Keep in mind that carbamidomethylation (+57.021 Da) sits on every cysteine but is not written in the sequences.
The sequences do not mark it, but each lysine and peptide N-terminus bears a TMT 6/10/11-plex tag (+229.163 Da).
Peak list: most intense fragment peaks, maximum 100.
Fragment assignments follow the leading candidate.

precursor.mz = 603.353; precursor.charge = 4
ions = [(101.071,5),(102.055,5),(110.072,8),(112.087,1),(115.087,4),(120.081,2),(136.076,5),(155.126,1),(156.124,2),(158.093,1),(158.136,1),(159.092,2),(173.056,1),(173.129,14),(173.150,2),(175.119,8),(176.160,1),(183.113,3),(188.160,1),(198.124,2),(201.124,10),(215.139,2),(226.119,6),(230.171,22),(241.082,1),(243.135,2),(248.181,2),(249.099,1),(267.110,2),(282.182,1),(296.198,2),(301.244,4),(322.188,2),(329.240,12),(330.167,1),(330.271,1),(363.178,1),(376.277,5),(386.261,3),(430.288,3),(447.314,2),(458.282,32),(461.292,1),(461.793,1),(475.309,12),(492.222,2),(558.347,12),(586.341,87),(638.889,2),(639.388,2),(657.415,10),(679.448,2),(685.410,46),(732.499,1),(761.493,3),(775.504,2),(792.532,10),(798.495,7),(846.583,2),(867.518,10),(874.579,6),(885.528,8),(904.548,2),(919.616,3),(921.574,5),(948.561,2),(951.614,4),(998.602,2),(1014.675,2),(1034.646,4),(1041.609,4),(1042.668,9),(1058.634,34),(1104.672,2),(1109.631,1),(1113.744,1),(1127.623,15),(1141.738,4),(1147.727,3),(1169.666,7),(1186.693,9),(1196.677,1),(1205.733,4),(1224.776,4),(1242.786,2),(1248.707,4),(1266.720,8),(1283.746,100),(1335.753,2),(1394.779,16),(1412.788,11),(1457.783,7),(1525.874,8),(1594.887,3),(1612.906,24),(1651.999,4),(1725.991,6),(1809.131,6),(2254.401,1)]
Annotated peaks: y1+ +R = 175.119 | y2+ +F = 322.188 | y3+ +K = 679.448 | y4+ +L = 792.532 | y5+ +E = 921.574 | y5++ = 461.292 | y6+ +H = 1058.634 | y7+ +Q = 1186.693 | y8+ +P = 1283.746 | y9+ +E = 1412.788 | y10+ +L = 1525.874 | y11+ +S = 1612.906 | y12+ +L = 1725.991 | b1+ +V = 329.240 | b2+ +E = 458.282 | b3+ +Q = 586.341 | b4+ +V = 685.410 | b5+ +L = 798.495 | b6+ +S = 885.528 | y1-NH3+ = 158.093 | y4-NH3+ = 775.504 | y5-NH3+ = 904.548 | y6-NH3+ = 1041.609 | y7-NH3+ = 1169.666 | y8-NH3+ = 1266.720 | y9-H2O+ = 1394.779 | y11-H2O+ = 1594.887 | b6-H2O+ = 867.518 | a1+ = 301.244 | a2+ = 430.288 | a3+ = 558.347 | a4+ = 657.415 | internal-LS-CO = 173.129 | internal-LS-H2O = 183.113 | internal-PQ-CO = 198.124 | internal-LS = 201.124 | internal-LE-CO = 215.139 | internal-PQ = 226.119 | internal-LE = 243.135 | internal-HE-H2O = 249.099 | internal-HE = 267.110 | internal-SLE = 330.167 | internal-PQH = 363.178 | internal-EPQH = 492.222 | immonium Q = 101.071 | immonium E = 102.055 | immonium H = 110.072 | immonium R-NH3 = 112.087 | immonium F = 120.081 | whole tag = 230.171 | y5++ M+1 = 461.793
Interpretation: VEQVLSLEPQHELKFR (secure)
Mods: only the fixed ones | Matched intensity: 79% | Bond coverage: 15 of 15 | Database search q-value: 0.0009 | From protein: Vesicle-associated membrane protein-associated protein B/C (VAPB, O95292) | Location: 4-19 | Organism: Homo sapiens | Stretches of unproven order: none

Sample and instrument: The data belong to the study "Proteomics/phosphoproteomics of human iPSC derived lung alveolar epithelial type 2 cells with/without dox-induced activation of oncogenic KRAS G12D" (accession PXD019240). Taxon: Homo sapiens. The sample: strain: iPSC line with NKX2-1 GFP and SFTPC tdTomato reporters; material: iPSC-derived alveolar epithelial type 2 cells; genotype: doxycycline-inducible KRAS G12D in AAVS1; extract: whole proteome; tmt mix: doxycycline vs vehicle. Proteins were proteolysed with trypsin. Instrument | Q Exactive HF-X. The software merged each recognised isotope cluster into one peak at charge 1.